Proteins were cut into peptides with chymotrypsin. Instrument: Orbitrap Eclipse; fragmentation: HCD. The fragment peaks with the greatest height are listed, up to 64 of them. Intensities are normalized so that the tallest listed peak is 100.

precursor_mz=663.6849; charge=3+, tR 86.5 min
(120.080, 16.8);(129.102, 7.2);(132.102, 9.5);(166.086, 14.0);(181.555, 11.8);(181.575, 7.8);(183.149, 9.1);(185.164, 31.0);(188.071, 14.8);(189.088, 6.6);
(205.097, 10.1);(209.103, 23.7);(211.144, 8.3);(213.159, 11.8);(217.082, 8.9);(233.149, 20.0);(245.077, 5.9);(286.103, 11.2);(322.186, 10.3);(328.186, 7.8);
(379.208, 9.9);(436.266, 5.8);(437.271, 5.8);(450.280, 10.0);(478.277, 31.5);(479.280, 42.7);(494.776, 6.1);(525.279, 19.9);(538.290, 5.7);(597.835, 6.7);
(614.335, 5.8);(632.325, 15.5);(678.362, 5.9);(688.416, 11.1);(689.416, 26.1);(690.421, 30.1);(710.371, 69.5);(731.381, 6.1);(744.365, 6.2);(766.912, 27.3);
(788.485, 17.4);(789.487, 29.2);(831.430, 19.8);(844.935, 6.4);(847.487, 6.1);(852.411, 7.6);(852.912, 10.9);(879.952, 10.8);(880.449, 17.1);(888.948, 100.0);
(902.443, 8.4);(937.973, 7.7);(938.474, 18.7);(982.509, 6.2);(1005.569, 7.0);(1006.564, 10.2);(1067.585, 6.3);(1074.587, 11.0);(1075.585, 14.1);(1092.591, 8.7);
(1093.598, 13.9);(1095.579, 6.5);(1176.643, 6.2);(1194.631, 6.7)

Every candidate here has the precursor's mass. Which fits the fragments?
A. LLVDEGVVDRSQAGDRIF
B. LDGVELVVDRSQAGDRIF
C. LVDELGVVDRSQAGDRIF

C = LVDELGVVDRSQAGDRIF.

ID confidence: 0.99
Peak labels: F immonium 120.080; y_1 166.086; a_2 185.164; b_2 213.159; internal DE-CO 217.082; internal DE 245.077; b_3 328.186; y_9(2+) 525.279; y_11(2+) 632.325; y_6 678.362; y_13(2+) 710.371; y_14(2+) 766.912; y_15(2+) 831.430; y_16-H2O(2+) 879.952; y_16-H2O(2+) iso1 880.449; y_16(2+) 888.948; y_17(2+) 938.474